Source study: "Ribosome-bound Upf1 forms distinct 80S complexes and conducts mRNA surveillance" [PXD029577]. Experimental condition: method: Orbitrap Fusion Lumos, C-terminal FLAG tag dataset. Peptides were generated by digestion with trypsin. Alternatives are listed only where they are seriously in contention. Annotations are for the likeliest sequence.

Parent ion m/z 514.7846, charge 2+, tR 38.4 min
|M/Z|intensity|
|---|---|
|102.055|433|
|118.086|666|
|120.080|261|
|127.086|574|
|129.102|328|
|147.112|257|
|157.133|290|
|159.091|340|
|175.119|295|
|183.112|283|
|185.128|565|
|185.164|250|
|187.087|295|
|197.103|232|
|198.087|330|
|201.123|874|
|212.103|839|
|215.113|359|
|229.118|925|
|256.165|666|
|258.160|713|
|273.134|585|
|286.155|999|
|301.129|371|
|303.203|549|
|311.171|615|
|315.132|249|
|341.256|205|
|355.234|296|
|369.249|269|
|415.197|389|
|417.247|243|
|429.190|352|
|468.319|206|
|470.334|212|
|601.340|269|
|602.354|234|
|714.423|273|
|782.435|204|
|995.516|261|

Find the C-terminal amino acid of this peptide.
Valine, V.

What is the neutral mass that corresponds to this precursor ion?
1027.555 Da; that is (m/z − 1.00728) times 2.

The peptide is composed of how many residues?
10 residues in total.

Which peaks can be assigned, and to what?
118.086 -> y(1); 185.128 -> b(2); 256.165 -> b(3); 369.249 -> b(4); 468.319 -> b(5); 782.435 -> b(8); 229.118 -> y(2)-18; 157.133 -> a(2); 341.256 -> a(4); 315.132 -> internal ENA; 355.234 -> internal AALV; 102.055 -> E immonium

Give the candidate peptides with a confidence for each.
LAALVENAEV
Confidence: firm